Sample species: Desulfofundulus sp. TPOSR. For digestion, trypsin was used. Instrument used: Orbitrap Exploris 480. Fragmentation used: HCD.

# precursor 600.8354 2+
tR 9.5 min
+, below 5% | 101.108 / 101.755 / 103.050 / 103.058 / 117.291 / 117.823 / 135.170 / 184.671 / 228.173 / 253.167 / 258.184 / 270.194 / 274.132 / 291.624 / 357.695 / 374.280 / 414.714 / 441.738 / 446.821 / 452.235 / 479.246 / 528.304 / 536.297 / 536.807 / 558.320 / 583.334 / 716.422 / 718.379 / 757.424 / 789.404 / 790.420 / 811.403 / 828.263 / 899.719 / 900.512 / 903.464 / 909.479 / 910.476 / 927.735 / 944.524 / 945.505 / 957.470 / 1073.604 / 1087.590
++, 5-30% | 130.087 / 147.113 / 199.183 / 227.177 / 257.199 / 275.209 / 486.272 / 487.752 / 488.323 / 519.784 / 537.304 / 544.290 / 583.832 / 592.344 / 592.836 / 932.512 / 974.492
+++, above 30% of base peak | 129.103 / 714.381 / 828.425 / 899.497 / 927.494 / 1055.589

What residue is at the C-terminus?
K (lysine).

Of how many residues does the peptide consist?
12 residues.

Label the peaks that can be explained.
y(1) at 147.113; y(7) at 718.379; y(8) at 789.404; y(9) at 903.464; y(9)++ at 452.235; y(10) at 974.492; y(10)++ at 487.752; y(11) at 1087.590; y(11)++ at 544.290; b(2) at 227.177; y(1)-H2O at 129.103; y(1)-NH3 at 130.087; y(10)-NH3 at 957.470; y(10)-NH3++ at 479.246; b(6)-NH3 at 537.304; a(2) at 199.183; imm(K) at 101.108

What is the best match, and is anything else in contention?
#1 ILANAAKEEGGK (prob. 99%)
Likely interfering peptide: LRSEIDNVKK, 2+, precursor 601.35. Ions: b(2) at 270.194; y(2) at 275.209; y(3) at 374.280; b(4) at 486.272; y(4) at 488.323; b(6) at 714.381; b(7) at 828.425; b(8) at 927.494; y(8) at 932.512; b(9) at 1055.589